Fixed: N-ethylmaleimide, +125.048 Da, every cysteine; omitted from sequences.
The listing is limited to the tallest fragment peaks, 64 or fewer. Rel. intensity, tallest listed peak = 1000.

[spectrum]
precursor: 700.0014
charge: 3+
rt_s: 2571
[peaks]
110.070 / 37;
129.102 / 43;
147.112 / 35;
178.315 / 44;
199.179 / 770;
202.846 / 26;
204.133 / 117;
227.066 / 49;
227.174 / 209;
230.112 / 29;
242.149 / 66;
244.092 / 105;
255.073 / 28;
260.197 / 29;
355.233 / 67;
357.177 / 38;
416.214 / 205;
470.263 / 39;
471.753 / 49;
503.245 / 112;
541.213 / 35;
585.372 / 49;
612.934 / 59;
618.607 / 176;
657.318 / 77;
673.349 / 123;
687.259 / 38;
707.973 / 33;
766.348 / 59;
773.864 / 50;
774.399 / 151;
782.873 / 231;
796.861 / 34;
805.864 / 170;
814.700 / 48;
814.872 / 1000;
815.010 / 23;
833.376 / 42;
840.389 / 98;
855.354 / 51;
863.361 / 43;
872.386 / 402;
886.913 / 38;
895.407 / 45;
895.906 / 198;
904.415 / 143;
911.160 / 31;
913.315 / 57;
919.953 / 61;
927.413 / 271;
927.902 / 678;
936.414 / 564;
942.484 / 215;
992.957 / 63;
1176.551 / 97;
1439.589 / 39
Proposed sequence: LIQDPSMHSM[Oxidation]PATGLSPDGK (prob. 0.98)
Calculated monoisotopic mass: 2096.9871 Da
Error: -2.2 ppm
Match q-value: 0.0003
Observed mass: 2096.982 Da
Order not shown by the fragments: S6-M7, S9-M10, P11-A12, G14-L15, P17-D18
Matched peaks: 147.11 -> y1 | 204.13 -> y2 | 416.21 -> y4 | 503.25 -> y5 | 673.35 -> y7 | 774.40 -> y8 | 942.48 -> y10 | 471.75 -> y10^2 | 1176.55 -> y12 | 657.32 -> y13^2 | 766.35 -> y15^2 | 814.87 -> y16^2 | 872.39 -> y17^2 | 936.41 -> y18^2 | 992.96 -> y19^2 | 227.17 -> b2 | 355.23 -> b3 | 470.26 -> b4 | 129.10 -> y1-H2O | 782.87 -> y16-CH4SO^2 | 805.86 -> y16-H2O^2 | 840.39 -> y17-CH4SO^2 | 904.42 -> y18-CH4SO^2 | 927.41 -> y18-H2O^2 | 927.90 -> y18-NH3^2 | 833.38 -> b16-NH3^2 | 199.18 -> a2 | 230.11 -> int(ATG) | 242.15 -> int(IQ) | 244.09 -> int(QD) | 357.18 -> int(IQD) | 687.26 -> int(PSMHSM[Oxidation]) | 110.07 -> immonium H

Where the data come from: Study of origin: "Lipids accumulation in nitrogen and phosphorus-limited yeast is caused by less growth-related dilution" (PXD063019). Species listed for the study: Yarrowia lipolytica and Rhodotorula toruloides. Sample conditions: strain: IFO0880; material: cells; method: label-free data-dependent acquisition, Orbitrap Fusion Lumos. Protease: trypsin. The spectra were recorded with HCD fragmentation.